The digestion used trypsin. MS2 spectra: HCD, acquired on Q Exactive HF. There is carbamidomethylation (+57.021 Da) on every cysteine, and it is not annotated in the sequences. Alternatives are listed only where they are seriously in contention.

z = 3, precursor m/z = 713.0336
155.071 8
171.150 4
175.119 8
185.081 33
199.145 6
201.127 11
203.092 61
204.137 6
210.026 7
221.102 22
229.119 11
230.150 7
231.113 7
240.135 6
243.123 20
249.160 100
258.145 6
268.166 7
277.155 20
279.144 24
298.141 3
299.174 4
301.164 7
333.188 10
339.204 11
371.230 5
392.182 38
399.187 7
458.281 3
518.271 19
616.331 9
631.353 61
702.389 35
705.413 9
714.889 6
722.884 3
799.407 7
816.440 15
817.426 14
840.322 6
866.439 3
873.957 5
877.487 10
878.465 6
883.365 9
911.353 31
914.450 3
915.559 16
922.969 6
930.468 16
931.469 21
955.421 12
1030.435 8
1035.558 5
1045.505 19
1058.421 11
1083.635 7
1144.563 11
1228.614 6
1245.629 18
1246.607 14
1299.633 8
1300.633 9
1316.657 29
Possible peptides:
- YIDISTKATVDNNALGQGTR: 99%
Matched intensity: 50% | Bond coverage: 15 of 19 | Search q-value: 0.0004 | Order taken from the database: Y1-I2, I4-T6, G16-Q17
Ion assignments: 249.16 [a_2], 631.35 [y_6], 392.18 [b_3], 702.39 [y_7], 1316.66 [y_13], 931.47 [b_18²⁺], 277.16 [b_2], 1045.51 [y_10], 518.27 [y_5], 1245.63 [y_12], 930.47 [y_9], 816.44 [y_8], 229.12 [internal-ID], 1144.56 [y_11], 333.19 [y_3], 1300.63 [y_13-NH3 13C], 175.12 [y_1], 1299.63 [y_13-NH3], 799.41 [y_8-NH3], 230.15 [internal-TK], 299.17 [internal-NAL], 722.88 [y_14²⁺]